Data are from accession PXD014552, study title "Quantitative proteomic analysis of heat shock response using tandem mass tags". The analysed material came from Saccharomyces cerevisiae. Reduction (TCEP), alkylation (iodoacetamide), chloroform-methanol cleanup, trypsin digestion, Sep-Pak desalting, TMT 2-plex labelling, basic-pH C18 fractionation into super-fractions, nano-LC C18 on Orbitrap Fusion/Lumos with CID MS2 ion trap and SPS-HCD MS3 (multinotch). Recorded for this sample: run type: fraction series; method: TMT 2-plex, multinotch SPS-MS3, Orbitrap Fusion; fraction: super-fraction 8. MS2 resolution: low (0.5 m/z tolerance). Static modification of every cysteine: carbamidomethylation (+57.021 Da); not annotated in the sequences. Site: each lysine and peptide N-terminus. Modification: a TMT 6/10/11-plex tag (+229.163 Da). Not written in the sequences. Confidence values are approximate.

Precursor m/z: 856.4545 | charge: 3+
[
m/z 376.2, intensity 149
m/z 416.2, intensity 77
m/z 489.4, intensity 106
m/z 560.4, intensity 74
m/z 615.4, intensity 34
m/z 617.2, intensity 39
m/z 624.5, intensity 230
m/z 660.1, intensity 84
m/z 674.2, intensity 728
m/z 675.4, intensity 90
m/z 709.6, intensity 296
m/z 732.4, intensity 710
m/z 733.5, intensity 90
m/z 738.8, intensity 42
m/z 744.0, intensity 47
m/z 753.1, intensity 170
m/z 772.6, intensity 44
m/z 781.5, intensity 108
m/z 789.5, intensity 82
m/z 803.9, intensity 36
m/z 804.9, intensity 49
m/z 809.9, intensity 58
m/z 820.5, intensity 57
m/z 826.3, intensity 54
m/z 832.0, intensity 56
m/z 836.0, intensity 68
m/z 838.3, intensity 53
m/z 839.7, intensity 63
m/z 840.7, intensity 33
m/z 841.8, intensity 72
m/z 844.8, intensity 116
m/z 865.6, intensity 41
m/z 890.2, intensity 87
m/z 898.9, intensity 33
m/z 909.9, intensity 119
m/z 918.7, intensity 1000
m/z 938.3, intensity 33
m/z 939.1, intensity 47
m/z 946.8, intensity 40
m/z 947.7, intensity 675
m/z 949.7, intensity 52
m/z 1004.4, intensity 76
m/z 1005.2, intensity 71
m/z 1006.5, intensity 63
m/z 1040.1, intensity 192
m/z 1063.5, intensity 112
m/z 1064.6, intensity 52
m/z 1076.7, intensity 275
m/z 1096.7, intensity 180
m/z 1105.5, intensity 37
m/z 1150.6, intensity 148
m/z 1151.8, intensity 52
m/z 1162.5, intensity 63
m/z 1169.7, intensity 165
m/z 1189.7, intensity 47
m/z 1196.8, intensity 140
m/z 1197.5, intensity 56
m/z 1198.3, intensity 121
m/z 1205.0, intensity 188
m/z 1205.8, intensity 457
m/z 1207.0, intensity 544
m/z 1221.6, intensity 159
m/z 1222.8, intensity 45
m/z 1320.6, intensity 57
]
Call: WSNDGTKVASGGCDNALK - 99%
PTMs: only the fixed ones; Molecular formula: C101[13C]12H182N27[15N]3O35S; Theoretical neutral mass: 2566.3418 Da; Precursor mass error: -0.1 ppm; Matched intensity: 65%; Organism: Saccharomyces cerevisiae; Order taken from the database: S2-N3, G5-T6
Explained peaks: 918.7 is y14^2+, 674.2 is b8^2+, 732.4 is b4, 947.7 is b14^2+, 709.6 is b9^2+, 1076.7 is y17^2+, 624.5 is b7^2+, 1040.1 is b16^2+, 1096.7 is b17^2+, 753.1 is b10^2+, 1221.6 is y10, 376.2 is y1, 1150.6 is y9, 1063.5 is y8, 781.5 is b11^2+, 489.4 is y2, 733.5 is b4 M+1, 890.2 is y13^2+ or b13^2+, 789.5 is y5, 416.2 is b1, 1004.4 is b15^2+, 560.4 is y3, 839.7 is y12^2+, 1006.5 is y7, 809.9 is b12^2+, 1320.6 is y11, 1064.6 is y8 M+1, 1222.8 is y10 M+1, 617.2 is b3